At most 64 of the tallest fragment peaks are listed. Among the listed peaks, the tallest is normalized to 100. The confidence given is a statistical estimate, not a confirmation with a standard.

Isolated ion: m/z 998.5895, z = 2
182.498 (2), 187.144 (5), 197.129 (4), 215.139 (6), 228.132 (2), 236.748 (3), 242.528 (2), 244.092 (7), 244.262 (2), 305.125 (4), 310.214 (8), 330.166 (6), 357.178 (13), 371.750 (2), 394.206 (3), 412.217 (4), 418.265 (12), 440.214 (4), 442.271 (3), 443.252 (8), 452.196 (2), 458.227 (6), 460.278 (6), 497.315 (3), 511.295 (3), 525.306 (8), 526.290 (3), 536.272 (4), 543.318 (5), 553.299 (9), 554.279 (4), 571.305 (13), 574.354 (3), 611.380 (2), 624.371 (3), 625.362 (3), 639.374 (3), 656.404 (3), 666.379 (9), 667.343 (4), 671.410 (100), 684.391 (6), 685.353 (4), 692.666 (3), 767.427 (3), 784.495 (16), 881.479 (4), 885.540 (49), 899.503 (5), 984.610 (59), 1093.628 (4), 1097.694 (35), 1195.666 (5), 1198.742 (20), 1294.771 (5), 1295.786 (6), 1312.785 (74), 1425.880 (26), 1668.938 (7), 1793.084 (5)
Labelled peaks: 418.265 [y4]; 574.354 [y6 +GV]; 671.410 [y7 +P]; 784.495 [y8 +L]; 885.540 [y9 +T]; 984.610 [y10 +V]; 1097.694 [y11 +L]; 1198.742 [y12 +T]; 1312.785 [y13 +N]; 1425.880 [y14 +I]; 1668.938 [y16 +DQ]; 215.139 [b2 +LT]; 443.252 [b4 +LD]; 571.305 [b5 +Q]; 684.391 [b6 +I]; 1294.771 [y13-H2O]; 197.129 [b2-H2O]; 310.214 [b3-H2O]; 553.299 [b5-H2O]; 554.279 [b5-NH3]; 666.379 [b6-H2O]; 881.479 [b8-H2O]; 1093.628 [b10-H2O]; 1195.666 [b11-NH3]; 187.144 [a2]; 543.318 [a5]; 244.092 [int. DQ]; 330.166 [int. TLD]; 357.178 [int. LDQ]; 412.217 [int. PGVSA]; 458.227 [int. TLDQ]; 525.306 [int. PGVSAL]
Hits:
#1 LTLDQINTLVTLPGVSALK [0.99]
Mods: none
Molecular formula: C90H158N22O28
Theoretical neutral mass: 1995.1616 Da
Share of listed intensity explained: 85%
Cleavages seen: 13 of 18
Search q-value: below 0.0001
Precursor neutral mass: 1995.164 Da

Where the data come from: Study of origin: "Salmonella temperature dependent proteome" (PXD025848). The sample material stems from Salmonella enterica subsp. enterica serovar Typhimurium str. 14028S. Sample conditions: strain: 14028s (NCTC 12023); genotype: wild type; material: whole cell lysate; treatment: growth temperature 20 °C; medium: LB medium. For digestion, trypsin was used. The mass spectrometer used for acquisition was Q Exactive.